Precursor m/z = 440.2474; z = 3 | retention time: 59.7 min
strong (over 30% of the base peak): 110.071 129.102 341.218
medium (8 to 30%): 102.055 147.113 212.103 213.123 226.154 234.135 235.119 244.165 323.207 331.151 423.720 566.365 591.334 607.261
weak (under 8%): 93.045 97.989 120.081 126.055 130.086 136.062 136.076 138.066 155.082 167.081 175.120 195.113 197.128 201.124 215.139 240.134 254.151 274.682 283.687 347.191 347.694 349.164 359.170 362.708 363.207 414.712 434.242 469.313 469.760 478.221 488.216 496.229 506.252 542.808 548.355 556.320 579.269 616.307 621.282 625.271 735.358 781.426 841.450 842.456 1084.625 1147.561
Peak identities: 147.113 y1 +K; 244.165 y2 +P; 341.218 y3 +P; 469.313 y4 +K; 566.365 y5 +P; 283.687 y5^2; 1084.625 y9; 542.808 y9^2; 591.334 y10^2 +P; 235.119 b2 +HP; 349.164 b3 +N; 496.229 b4 +F; 625.271 b5 +E; 129.102 y1-H2O; 130.086 y1-NH3; 226.154 y2-H2O; 323.207 y3-H2O; 331.151 b3-H2O; 478.221 b4-H2O; 607.261 b5-H2O; 735.358 b6-H2O; 434.242 p-H2O^3; 195.113 int PP; 212.103 int PN; 359.170 int PNF; 488.216 int PNFE; 616.307 int PNFEK; 102.055 imm. E; 110.071 imm. H; 120.081 imm. F
Proposed sequence: HPNFEKPKPPK
ID confidence: secure, 99%
Could also be: -
PTMs: none
Chemical formula: C62H95N17O15
Calculated monoisotopic mass: 1317.7194 Da
Backbone bonds with an ion: 10 of 10
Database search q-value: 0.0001

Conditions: The sample was obtained from Caenorhabditis elegans. The digesting enzyme was trypsin. The instrument was Q Exactive HF, and the fragmentation method was HCD.